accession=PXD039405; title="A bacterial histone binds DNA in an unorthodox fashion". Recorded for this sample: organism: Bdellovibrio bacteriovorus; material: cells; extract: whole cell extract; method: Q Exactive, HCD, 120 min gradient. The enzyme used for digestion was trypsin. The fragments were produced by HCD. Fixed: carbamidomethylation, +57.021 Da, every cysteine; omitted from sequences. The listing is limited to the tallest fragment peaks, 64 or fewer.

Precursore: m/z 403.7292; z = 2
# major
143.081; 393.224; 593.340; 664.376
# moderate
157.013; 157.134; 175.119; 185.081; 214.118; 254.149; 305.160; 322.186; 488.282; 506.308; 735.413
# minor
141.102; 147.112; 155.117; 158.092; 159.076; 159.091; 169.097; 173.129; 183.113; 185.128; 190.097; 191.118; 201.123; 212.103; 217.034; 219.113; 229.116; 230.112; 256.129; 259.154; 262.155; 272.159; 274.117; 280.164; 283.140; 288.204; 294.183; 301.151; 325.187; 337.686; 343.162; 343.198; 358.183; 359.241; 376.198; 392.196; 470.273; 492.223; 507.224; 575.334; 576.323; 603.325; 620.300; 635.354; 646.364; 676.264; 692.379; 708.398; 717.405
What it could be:
- AAASLAFR: near certain, 99%
Modified residues: none | Chemical formula: C36H59N11O10 | Calculated monoisotopic mass: 805.4446 Da | Mass error: -1.0 ppm | Intensity explained: 81% | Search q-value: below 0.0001 | Protein match: Elongation factor G 1 (fusA1, Q6MJ13) | Residues: 590-597 | Taxon: Bdellovibrio bacteriovorus | Residues the ladder does not order: none
Fragment assignments: 175.119: y1+ | 322.186: y2+ | 393.224: y3+ | 506.308: y4+ | 593.340: y5+ | 664.376: y6+ | 735.413: y7+ | 143.081: b2+ | 214.118: b3+ | 301.151: b4+ | 158.092: y1-NH3+ | 305.160: y2-NH3+ | 376.198: y3-NH3+ | 575.334: y5-H2O+ | 646.364: y6-H2O+ | 717.405: y7-H2O+ | 283.140: b4-H2O+ | 157.134: internal LA-CO | 159.076: internal AS | 173.129: internal SL-CO | 183.113: internal SL-H2O | 185.128: internal LA | 191.118: internal AF-CO | 201.123: internal SL | 212.103: internal AAS-H2O | 219.113: internal AF | 230.112: internal AAS | 254.149: internal ASL-H2O | 272.159: internal ASL | 343.198: internal AASL